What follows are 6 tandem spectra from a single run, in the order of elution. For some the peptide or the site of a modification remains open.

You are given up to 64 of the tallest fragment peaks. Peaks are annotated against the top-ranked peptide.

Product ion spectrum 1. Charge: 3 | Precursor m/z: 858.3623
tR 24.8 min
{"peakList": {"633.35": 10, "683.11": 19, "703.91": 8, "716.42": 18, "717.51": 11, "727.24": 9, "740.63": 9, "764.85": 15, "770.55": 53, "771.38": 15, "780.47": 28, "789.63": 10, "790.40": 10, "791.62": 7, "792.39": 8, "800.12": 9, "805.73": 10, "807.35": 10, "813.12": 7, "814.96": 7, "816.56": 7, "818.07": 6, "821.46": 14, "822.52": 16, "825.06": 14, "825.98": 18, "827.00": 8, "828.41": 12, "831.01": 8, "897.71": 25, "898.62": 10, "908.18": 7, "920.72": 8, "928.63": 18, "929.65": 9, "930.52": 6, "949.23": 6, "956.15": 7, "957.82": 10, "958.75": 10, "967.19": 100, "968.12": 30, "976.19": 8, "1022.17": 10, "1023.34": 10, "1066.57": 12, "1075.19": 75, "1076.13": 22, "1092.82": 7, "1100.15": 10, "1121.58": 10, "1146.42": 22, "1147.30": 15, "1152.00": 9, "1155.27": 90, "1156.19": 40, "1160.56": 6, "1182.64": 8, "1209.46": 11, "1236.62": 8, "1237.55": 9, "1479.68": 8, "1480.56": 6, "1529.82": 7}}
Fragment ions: y_5 (633.35); y_6 +F (780.47); y_9 +N[Ammonia-loss]ED (1121.58); y_11++ +KD (683.11); y_12 +D (1479.68); y_12++ (740.63); y_16++ (967.19); y_18++ +SE (1075.19); y_19++ +C[Carbamidomethyl] (1155.27); y_19+++ (770.55); y_20+++ +Y (825.06); b_10 (1209.46); b_12++ +KD (727.24); b_15++ +N[Ammonia-loss]ED (897.71); b_14-H2O++ (831.01); y_10 or y_20++ (1236.62); y_12 iso1 (1480.56)
Best candidate: TYC[Carbamidomethyl]SEPEKVDKDN[Ammonia-loss]EDFQESNR
Confidence in the match: likely, 70%
Observed mass: 2572.065 Da

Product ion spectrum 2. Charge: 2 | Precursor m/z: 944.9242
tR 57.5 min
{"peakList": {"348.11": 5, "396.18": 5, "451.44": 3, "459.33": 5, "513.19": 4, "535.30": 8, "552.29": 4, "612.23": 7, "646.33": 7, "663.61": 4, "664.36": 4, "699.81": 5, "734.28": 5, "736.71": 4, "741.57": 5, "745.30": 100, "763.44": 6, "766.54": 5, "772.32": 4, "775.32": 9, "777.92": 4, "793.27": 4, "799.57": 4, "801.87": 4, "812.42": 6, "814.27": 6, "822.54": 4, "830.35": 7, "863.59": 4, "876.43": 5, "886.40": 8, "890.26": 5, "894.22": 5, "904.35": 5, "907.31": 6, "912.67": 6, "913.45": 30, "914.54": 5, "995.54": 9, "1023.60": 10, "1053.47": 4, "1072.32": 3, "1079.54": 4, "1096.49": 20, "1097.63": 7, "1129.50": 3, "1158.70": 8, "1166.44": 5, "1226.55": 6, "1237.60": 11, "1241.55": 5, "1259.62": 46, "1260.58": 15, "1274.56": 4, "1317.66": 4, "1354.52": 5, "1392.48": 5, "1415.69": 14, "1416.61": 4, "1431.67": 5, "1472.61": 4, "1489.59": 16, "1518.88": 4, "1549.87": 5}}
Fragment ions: y_4 (535.30); y_6 +AQ (734.28); y_8 +C[Carbamidomethyl]T (995.54); y_9 +T (1096.49); y_10 +Y (1259.62); y_12 +GV (1415.69); b_7 (793.27); b_11 (1226.55); b_12 +Q (1354.52); y_2-NH3 (348.11); y_5-NH3 (646.33); y_9-NH3 (1079.54); y_10-H2O (1241.55); b_5-H2O (513.19); b_6-H2O (612.23); b_7-H2O (775.32); b_8-H2O (876.43); y_9 iso1 (1097.63); y_10 iso1 (1260.58); y_12 iso1 (1416.61)
Best candidate: ESEQGVYTC[Carbamidomethyl]TAQGIW[Dioxidation]K
Confidence in the match: probable, 85%
Mods: carbamidomethylation on C9 and dioxidation on W15; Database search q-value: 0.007; Species: Homo sapiens; Observed mass: 1887.834 Da

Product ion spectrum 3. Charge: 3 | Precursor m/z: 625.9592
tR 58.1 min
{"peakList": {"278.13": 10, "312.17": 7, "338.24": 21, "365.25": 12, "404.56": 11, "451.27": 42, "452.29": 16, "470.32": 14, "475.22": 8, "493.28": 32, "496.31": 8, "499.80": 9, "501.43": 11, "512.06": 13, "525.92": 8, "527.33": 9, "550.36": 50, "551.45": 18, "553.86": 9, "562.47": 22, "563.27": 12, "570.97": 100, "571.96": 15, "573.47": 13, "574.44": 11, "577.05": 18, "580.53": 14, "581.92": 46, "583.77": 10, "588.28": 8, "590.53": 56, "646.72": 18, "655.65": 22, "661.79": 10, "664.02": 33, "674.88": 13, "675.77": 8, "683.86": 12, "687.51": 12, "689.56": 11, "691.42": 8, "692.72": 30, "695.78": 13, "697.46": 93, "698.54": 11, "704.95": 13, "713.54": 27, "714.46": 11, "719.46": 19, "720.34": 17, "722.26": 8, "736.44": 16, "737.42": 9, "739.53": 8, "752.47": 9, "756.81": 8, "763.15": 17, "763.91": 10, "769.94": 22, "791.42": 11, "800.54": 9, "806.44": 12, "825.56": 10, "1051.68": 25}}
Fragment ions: y_2 +YR (338.24); y_3 +L (451.27); y_4 +V (550.36); y_5 +F (697.46); y_6 +Q (825.56); y_7++ +N (470.32); y_8++ +N (527.33); y_9++ +S (570.97); y_11++ +N[Deamidated]Q (692.72); b_2 +YN (278.13); b_3 +S (365.25); b_4 +Q (493.28); b_6 +N[Deamidated]Q (736.44); b_10++ (590.53); b_11++ +F (664.02); b_12++ +V (713.54); b_13++ +L (769.94); b_4-H2O (475.22); y_3 iso1 (452.29); y_4 iso1 (551.45); y_5 iso1 (698.54); b_6 iso1 (737.42)
Best candidate: YNSQN[Deamidated]QSNNQFVLYR
Confidence in the match: possible, 50%
Other candidates: YNSQNQ[Deamidated]SNNQFVLYR, possible, 40%
The doubt is over which residue is modified.
Species: Homo sapiens; Observed mass: 1874.856 Da

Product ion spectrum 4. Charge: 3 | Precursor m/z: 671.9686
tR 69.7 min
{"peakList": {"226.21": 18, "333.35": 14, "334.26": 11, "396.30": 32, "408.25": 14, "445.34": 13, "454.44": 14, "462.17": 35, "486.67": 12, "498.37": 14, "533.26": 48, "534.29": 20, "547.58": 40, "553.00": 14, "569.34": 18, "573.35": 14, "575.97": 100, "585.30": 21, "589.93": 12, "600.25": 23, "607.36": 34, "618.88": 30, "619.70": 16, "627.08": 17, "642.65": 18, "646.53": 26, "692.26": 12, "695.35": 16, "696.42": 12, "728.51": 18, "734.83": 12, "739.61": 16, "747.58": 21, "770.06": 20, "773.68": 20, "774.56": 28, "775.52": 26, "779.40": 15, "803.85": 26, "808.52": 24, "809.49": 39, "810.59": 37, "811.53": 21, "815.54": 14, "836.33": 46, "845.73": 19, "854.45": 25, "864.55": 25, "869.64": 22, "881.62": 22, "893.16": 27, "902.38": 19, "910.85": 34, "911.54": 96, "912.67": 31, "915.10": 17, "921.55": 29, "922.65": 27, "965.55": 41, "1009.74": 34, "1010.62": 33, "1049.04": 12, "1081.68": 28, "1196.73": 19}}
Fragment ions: y_3 +TC[Carbamidomethyl]K (408.25); y_6 +EEI (779.40); y_7 +G (836.33); y_8 +E (965.55); y_9++ +Q (547.58); b_5 (695.35); b_6 +L (808.52); b_7 +I (921.55); b_9++ +QE (589.93); b_12++ +GEE (747.58); b_13++ +I (803.85); b_14++ or y_14-H2O++ (854.45)
Best candidate: C[Carbamidomethyl]QENYLIQEGEEITC[Carbamidomethyl]K
Confidence in the match: probable, 90%
Mods: carbamidomethylation on C1 and carbamidomethylation on C15; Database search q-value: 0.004; Species: Homo sapiens; Observed mass: 2012.884 Da

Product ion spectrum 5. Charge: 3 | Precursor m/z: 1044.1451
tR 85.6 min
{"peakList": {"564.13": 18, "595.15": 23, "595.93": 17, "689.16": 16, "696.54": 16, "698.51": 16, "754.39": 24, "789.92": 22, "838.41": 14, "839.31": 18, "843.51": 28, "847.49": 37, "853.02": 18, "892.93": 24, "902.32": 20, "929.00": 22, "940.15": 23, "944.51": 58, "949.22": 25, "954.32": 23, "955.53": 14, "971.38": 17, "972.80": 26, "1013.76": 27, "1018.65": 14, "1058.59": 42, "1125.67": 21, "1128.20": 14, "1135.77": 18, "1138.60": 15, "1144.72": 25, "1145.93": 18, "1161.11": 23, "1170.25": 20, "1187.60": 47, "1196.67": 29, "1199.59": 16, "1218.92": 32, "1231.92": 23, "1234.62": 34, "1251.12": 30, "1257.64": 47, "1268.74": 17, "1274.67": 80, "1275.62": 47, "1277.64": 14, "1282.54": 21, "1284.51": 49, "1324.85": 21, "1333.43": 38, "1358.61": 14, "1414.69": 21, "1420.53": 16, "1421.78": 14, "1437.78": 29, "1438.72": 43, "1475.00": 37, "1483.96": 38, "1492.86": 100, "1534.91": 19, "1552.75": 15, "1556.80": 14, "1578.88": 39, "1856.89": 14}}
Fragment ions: y_5 (696.54); y_6 +F (843.51); y_7 +T (944.51); y_8 +N (1058.59); y_9 +E (1187.60); y_10 +S (1274.67); y_11 +Y (1437.78); y_12 +D (1552.75); y_15++ +LC[Carbamidomethyl]A (949.22); y_16++ +E (1013.76); y_19++ +KGQ (1170.25); y_21++ +ID (1284.51); b_11 (1234.62); b_13++ +LC[Carbamidomethyl] (754.39); b_14 +A (1578.88); b_14++ (789.92); b_15++ +D (847.49); b_16 +Y (1856.89); b_16++ (929.00); b_17++ +S (972.80); b_20++ +ENT (1144.72); b_22++ +FT (1268.74); b_23++ +E (1333.43); b_24++ +Y (1414.69); b_25++ +K[Formyl] (1492.86); y_10-NH3 (1257.64); y_15-H2O++ (940.15); y_19-H2O++ (1161.11); b_15-H2O++ (838.41); b_20-H2O++ (1135.77); b_25-H2O++ (1483.96); y_10 iso1 (1275.62)
Best candidate: ELSSFIDKGQELC[Carbamidomethyl]ADYSENTFTEYK[Formyl]K
Confidence in the match: probable, 90%
Mods: carbamidomethylation on C13 and formylation on K25; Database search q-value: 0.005; Species: Homo sapiens; Observed mass: 3129.413 Da

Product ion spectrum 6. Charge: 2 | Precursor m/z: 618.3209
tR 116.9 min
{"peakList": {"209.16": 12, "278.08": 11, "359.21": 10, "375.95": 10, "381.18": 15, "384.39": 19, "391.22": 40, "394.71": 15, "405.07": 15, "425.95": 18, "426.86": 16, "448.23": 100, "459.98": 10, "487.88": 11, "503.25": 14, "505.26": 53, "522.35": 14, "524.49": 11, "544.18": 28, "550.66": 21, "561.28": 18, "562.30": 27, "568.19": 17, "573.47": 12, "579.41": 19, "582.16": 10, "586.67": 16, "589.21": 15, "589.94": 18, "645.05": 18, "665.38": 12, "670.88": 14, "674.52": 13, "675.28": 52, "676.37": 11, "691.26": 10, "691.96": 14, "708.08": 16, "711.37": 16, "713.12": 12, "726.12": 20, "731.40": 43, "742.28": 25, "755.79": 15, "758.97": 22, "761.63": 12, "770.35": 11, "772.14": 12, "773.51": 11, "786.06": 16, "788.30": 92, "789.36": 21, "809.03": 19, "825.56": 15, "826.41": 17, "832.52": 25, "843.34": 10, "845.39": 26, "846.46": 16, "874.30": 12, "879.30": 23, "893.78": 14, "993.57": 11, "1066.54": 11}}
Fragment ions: y_3 +PM[Oxidation]K (391.22); y_4 +G (448.23); y_5 +I (561.28); y_6 +L (674.52); y_7 +G (731.40); y_8 +T (832.52); b_4 (505.26); b_5 +G (562.30); b_6 +L (675.28); b_7 +I (788.30); b_8 +G (845.39); b_7-H2O (770.35); b_5-H2O or y_5-NH3 (544.18); b_6 iso1 (676.37); b_7 iso1 (789.36); b_8 iso1 (846.46)
Best candidate: [Formyl]-DIFTGLIGPM[Oxidation]K
Confidence in the match: probable, 85%
Mods: formylation on the N-terminus and oxidation on M10; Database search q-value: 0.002; Species: Homo sapiens; Observed mass: 1234.627 Da

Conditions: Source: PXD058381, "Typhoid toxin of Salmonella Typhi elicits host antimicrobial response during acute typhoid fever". Sample from Homo sapiens. Sample conditions: material: blood plasma, immunodepleted of 14 abundant proteins. Enzyme: trypsin. Mass spectrometer LTQ Orbitrap Elite, fragmentation CID. MS2 resolution: low (0.5 m/z tolerance).